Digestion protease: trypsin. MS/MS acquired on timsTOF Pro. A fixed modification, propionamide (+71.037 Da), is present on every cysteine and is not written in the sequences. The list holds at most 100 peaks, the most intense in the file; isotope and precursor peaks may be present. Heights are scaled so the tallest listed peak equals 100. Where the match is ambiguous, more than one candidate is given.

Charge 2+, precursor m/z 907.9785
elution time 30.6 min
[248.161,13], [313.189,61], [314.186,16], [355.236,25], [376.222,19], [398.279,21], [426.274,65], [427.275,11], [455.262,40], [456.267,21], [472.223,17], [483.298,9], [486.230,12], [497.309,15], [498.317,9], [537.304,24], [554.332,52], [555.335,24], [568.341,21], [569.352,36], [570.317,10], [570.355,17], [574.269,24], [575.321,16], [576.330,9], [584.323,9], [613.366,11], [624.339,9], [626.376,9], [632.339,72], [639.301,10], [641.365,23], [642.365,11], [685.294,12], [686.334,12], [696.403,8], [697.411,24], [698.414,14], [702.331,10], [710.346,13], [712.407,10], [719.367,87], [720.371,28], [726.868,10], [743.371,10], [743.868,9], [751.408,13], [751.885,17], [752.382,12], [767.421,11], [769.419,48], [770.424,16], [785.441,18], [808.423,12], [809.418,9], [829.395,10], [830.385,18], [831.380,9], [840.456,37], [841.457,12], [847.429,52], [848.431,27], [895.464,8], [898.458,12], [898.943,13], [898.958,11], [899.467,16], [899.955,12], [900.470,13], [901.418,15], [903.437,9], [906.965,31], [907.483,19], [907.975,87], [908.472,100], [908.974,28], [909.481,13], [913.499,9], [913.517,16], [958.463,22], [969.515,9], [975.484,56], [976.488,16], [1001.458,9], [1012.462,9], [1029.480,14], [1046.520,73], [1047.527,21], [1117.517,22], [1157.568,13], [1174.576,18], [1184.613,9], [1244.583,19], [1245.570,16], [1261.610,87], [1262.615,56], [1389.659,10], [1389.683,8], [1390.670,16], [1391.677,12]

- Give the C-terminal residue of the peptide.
  It is lysine (K).

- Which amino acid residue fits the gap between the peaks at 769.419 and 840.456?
  The gap equals 71.037 and corresponds to alanine (A), which has a residue mass of 71.037.

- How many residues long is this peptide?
  17 residues.

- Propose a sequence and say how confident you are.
  AQLLQSQAQQSGAQQTK, 0.99

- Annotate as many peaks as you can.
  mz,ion
248.161,y2
376.222,y3
575.321,y5
632.339,y6
719.367,y7
847.429,y8
975.484,y9
1046.520,y10
1174.576,y11
1261.610,y12
1389.683,y13
751.885,y14²⁺
808.423,y15²⁺
313.189,b3
426.274,b4
554.332,b5
641.365,b6
769.419,b7
840.456,b8
702.331,y7-NH3
830.385,y8-NH3
958.463,y9-NH3
1029.480,y10-NH3
1157.568,y11-NH3
1244.583,y12-NH3
686.334,y13-H2O²⁺
743.371,y14-NH3²⁺
537.304,b5-NH3
624.339,b6-NH3
751.408,b7-H2O
398.279,a4
613.366,a6
899.467,parent-NH3²⁺
907.975,parent²⁺
355.236,int(QLL)
427.275,b4 iso1
555.335,b5 iso1
642.365,b6 iso1
720.371,y7 iso1
743.868,y14-NH3²⁺ iso1
752.382,y14²⁺ iso1
770.424,b7 iso1
831.380,y8-NH3 iso1
841.457,b8 iso1
848.431,y8 iso1
908.472,parent²⁺ iso1
908.974,parent²⁺ iso2
909.481,parent²⁺ iso3
976.488,y9 iso1
1047.527,y10 iso1
1262.615,y12 iso1

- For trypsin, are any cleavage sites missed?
  Zero missed sites.

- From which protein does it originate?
  Septin-11 (SEPTIN11, Q9NVA2), residues 402 to 418.

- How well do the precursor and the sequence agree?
  Error in ppm: +7.8 (calculated m/z 907.9714).

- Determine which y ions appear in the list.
  y2, y3, y5, y6, y7, y8, y9, y10, y11, y12, y13, y14 and y15.